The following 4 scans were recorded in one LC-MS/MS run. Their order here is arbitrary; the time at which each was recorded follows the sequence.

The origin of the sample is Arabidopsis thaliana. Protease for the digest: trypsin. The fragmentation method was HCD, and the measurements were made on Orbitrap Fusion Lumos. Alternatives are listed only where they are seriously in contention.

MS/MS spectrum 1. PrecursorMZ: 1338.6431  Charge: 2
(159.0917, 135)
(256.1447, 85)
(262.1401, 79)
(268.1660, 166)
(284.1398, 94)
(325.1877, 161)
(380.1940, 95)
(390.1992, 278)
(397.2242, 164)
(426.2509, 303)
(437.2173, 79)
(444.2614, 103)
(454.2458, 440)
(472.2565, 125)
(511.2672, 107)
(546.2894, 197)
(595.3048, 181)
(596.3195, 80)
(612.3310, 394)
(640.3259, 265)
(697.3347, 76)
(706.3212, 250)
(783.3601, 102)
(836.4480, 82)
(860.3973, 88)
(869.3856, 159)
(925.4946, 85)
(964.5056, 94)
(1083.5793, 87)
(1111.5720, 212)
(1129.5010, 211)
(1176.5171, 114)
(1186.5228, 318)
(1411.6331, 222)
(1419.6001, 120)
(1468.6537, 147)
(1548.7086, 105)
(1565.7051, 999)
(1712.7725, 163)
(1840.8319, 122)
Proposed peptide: WPLGWPVGAFPGPQGPYYC[+57.0215]GVGADK
Match confidence: almost certain
Lower-ranked matches: -
Assigned peaks:
(159.0917, 135) [imm W]
(256.1447, 85) [a2]
(262.1401, 79) [y2]
(268.1660, 166) [PLG internal]
(284.1398, 94) [b2]
(325.1877, 161) [PVGA internal]
(380.1940, 95) [PGPQ internal]
(390.1992, 278) [y4]
(397.2242, 164) [b3]
(426.2509, 303) [a4]
(437.2173, 79) [PGPQG internal]
(444.2614, 103) [n/a]
(454.2458, 440) [b4]
(472.2565, 125) [PVGAF internal]
(511.2672, 107) [n/a]
(546.2894, 197) [y6]
(595.3048, 181) [n/a]
(596.3195, 80) [n/a]
(612.3310, 394) [a5]
(640.3259, 265) [b5]
(697.3347, 76) [n/a]
(706.3212, 250) [y7]
(783.3601, 102) [y15++]
(836.4480, 82) [b7]
(860.3973, 88) [n/a]
(869.3856, 159) [y8]
(925.4946, 85) [n/a]
(964.5056, 94) [b9]
(1083.5793, 87) [a10]
(1111.5720, 212) [b10]
(1129.5010, 211) [y10]
(1176.5171, 114) [n/a]
(1186.5228, 318) [y11]
(1411.6331, 222) [y13]
(1419.6001, 120) [n/a]
(1468.6537, 147) [y14]
(1548.7086, 105) [n/a]
(1565.7051, 999) [y15]
(1712.7725, 163) [y16]
(1840.8319, 122) [y18]
RT (min): 60.6

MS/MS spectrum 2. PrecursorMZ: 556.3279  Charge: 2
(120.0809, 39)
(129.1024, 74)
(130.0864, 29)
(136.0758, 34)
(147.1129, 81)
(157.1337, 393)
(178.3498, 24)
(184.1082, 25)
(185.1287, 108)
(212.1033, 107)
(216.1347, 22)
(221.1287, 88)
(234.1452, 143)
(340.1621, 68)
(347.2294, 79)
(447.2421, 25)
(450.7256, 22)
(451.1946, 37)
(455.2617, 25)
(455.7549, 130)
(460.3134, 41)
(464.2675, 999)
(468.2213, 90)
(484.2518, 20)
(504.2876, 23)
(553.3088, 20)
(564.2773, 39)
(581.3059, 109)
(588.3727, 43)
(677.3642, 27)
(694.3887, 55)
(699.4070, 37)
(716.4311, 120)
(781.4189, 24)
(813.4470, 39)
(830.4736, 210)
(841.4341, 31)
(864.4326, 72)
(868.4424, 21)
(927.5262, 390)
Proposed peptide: AIPNQQILSK
Match confidence: almost certain
Lower-ranked matches: -
Assigned peaks:
(120.0809, 39) [n/a]
(129.1024, 74) [y1-H2O]
(130.0864, 29) [y1-NH3]
(136.0758, 34) [n/a]
(147.1129, 81) [y1]
(157.1337, 393) [a2]
(178.3498, 24) [n/a]
(184.1082, 25) [PN-CO internal]
(185.1287, 108) [b2]
(212.1033, 107) [PN internal]
(216.1347, 22) [y2-H2O]
(221.1287, 88) [n/a]
(234.1452, 143) [y2]
(340.1621, 68) [PNQ internal]
(347.2294, 79) [y3]
(447.2421, 25) [n/a]
(450.7256, 22) [n/a]
(451.1946, 37) [n/a]
(455.2617, 25) [y8-H2O++]
(455.7549, 130) [y8-NH3++]
(460.3134, 41) [y4]
(464.2675, 999) [y8++]
(468.2213, 90) [PNQQ internal]
(484.2518, 20) [NQQI internal]
(504.2876, 23) [n/a]
(553.3088, 20) [n/a]
(564.2773, 39) [n/a]
(581.3059, 109) [PNQQI internal]
(588.3727, 43) [y5]
(677.3642, 27) [n/a]
(694.3887, 55) [PNQQIL internal]
(699.4070, 37) [y6-NH3]
(716.4311, 120) [y6]
(781.4189, 24) [n/a]
(813.4470, 39) [y7-NH3]
(830.4736, 210) [y7]
(841.4341, 31) [n/a]
(864.4326, 72) [n/a]
(868.4424, 21) [n/a]
(927.5262, 390) [y8]
RT (min): 23.3

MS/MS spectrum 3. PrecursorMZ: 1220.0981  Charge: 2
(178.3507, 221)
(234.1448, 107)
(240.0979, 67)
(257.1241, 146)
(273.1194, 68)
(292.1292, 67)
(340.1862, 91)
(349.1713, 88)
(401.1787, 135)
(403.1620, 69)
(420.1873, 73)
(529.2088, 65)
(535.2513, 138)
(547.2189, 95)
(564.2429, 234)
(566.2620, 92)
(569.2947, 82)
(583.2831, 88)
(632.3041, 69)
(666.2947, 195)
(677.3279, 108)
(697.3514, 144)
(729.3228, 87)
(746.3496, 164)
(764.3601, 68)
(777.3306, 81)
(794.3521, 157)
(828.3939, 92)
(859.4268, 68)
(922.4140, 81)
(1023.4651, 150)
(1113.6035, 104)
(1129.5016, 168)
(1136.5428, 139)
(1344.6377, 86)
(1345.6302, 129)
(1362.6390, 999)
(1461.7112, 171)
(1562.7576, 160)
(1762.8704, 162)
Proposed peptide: GSQQYISLTVPELTQQMWDSK
Match confidence: almost certain
Lower-ranked matches: -
Assigned peaks:
(178.3507, 221) [n/a]
(234.1448, 107) [y2]
(240.0979, 67) [n/a]
(257.1241, 146) [QQ internal]
(273.1194, 68) [b3]
(292.1292, 67) [QY internal]
(340.1862, 91) [PEL internal]
(349.1713, 88) [y3]
(401.1787, 135) [b4]
(403.1620, 69) [n/a]
(420.1873, 73) [QQY internal]
(529.2088, 65) [n/a]
(535.2513, 138) [y4]
(547.2189, 95) [b5-NH3]
(564.2429, 234) [b5]
(566.2620, 92) [n/a]
(569.2947, 82) [PELTQ internal]
(583.2831, 88) [n/a]
(632.3041, 69) [n/a]
(666.2947, 195) [y5]
(677.3279, 108) [b6]
(697.3514, 144) [PELTQQ internal]
(729.3228, 87) [n/a]
(746.3496, 164) [b7-H2O]
(764.3601, 68) [b7]
(777.3306, 81) [y6-NH3]
(794.3521, 157) [y6]
(828.3939, 92) [n/a]
(859.4268, 68) [b8-H2O]
(922.4140, 81) [y7]
(1023.4651, 150) [y8]
(1113.6035, 104) [n/a]
(1129.5016, 168) [n/a]
(1136.5428, 139) [y9]
(1344.6377, 86) [y11-H2O]
(1345.6302, 129) [y11-H2O isotope]
(1362.6390, 999) [y11]
(1461.7112, 171) [y12]
(1562.7576, 160) [y13]
(1762.8704, 162) [y15]
RT (min): 58.8

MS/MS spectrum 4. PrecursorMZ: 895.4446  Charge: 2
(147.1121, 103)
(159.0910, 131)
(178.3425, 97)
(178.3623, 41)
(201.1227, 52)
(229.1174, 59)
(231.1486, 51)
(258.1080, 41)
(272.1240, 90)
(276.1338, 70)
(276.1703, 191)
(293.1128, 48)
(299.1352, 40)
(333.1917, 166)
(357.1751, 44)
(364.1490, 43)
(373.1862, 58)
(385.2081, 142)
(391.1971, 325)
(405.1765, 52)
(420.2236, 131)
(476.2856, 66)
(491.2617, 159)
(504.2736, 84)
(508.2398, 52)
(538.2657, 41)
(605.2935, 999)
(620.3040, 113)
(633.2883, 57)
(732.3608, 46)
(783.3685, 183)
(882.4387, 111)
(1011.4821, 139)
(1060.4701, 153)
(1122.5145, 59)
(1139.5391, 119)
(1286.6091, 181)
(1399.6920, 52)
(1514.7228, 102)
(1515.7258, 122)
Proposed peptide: FKDIFQEVYEASWK
Match confidence: almost certain
Lower-ranked matches: -
Assigned peaks:
(147.1121, 103) [y1]
(159.0910, 131) [imm W]
(178.3425, 97) [n/a]
(178.3623, 41) [n/a]
(201.1227, 52) [DI-CO internal]
(229.1174, 59) [DI internal]
(231.1486, 51) [n/a]
(258.1080, 41) [QE internal]
(272.1240, 90) [n/a]
(276.1338, 70) [FQ internal]
(276.1703, 191) [b2]
(293.1128, 48) [YE internal]
(299.1352, 40) [n/a]
(333.1917, 166) [y2]
(357.1751, 44) [QEV internal]
(364.1490, 43) [YEA internal]
(373.1862, 58) [b3-H2O]
(385.2081, 142) [n/a]
(391.1971, 325) [b3]
(405.1765, 52) [FQE internal]
(420.2236, 131) [y3]
(476.2856, 66) [n/a]
(491.2617, 159) [y4]
(504.2736, 84) [n/a]
(508.2398, 52) [n/a]
(538.2657, 41) [n/a]
(605.2935, 999) [n/a]
(620.3040, 113) [y5]
(633.2883, 57) [n/a]
(732.3608, 46) [n/a]
(783.3685, 183) [y6]
(882.4387, 111) [y7]
(1011.4821, 139) [y8]
(1060.4701, 153) [n/a]
(1122.5145, 59) [y9-NH3]
(1139.5391, 119) [y9]
(1286.6091, 181) [y10]
(1399.6920, 52) [y11]
(1514.7228, 102) [y12]
(1515.7258, 122) [y12 isotope]
RT (min): 55.9